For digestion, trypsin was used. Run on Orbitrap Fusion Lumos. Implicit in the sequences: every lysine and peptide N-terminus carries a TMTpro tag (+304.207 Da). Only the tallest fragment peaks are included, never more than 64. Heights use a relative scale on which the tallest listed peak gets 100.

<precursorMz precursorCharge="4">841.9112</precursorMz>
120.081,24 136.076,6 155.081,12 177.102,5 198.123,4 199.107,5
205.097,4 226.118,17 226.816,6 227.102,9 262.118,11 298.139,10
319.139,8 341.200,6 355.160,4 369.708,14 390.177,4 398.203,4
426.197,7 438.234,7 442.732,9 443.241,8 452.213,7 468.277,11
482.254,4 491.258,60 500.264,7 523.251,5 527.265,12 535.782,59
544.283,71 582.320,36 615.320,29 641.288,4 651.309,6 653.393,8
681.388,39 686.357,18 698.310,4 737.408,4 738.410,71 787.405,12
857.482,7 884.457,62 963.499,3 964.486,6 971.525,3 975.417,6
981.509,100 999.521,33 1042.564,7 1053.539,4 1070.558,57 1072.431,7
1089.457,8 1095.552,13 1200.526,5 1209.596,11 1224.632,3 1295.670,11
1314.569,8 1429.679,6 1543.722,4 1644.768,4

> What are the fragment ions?
* 544.283 = y5
* 615.320 = y6 +A
* 686.357 = y7 +A
* 787.405 = y8 +T
* 884.457 = y9 +P
* 442.732 = y9²⁺
* 981.509 = y10 +P
* 491.258 = y10²⁺
* 1095.552 = y11 +N
* 1209.596 = y12 +N
* 1429.679 = y14 +GY
* 1543.722 = y15 +N
* 1644.768 = y16 +T
* 468.277 = b1 +Y
* 582.320 = b2 +N
* 681.388 = b3 +V
* 738.410 = b4 +G
* 999.521 = b6 +FN
* 1070.558 = b7 +A
* 1224.632 = b9 +PG
* 1295.670 = b10 +A
* 963.499 = y10-H2O
* 964.486 = y10-NH3
* 482.254 = y10-H2O²⁺
* 1053.539 = b7-NH3
* 653.393 = a3
* 971.525 = a6
* 1042.564 = a7
* 155.081 = internal PG
* 177.102 = internal GF-CO
* 199.107 = internal PT
* 205.097 = internal GF
* 226.118 = internal APG
* 227.102 = internal PE
* 262.118 = internal FN
* 298.139 = internal APE
* 319.139 = internal GFN
* 355.160 = internal GAPE
* 390.177 = internal GFNA
* 426.197 = internal PEAGA
* 438.234 = internal PPTAA
* 452.213 = internal PGAPE
* 523.251 = internal PGAPEA
* 120.081 = imm F
* 136.076 = imm Y

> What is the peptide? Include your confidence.
YNVGFNAPGAPEAGATNGYNNPPTAAPGNTR
Conf.: 99%
Other possibilities: none

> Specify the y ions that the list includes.
y5, y6, y7, y8, y9, y10, y11, y12, y14, y15 and y16.

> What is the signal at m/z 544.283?
You are looking at y5 at m/z 544.283, which corresponds to the last 5 residues (PGNTR), charge 1+.

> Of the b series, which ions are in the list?
b1, b2, b3, b4, b6, b7, b9 and b10.

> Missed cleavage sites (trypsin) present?
Missed cleavages: none.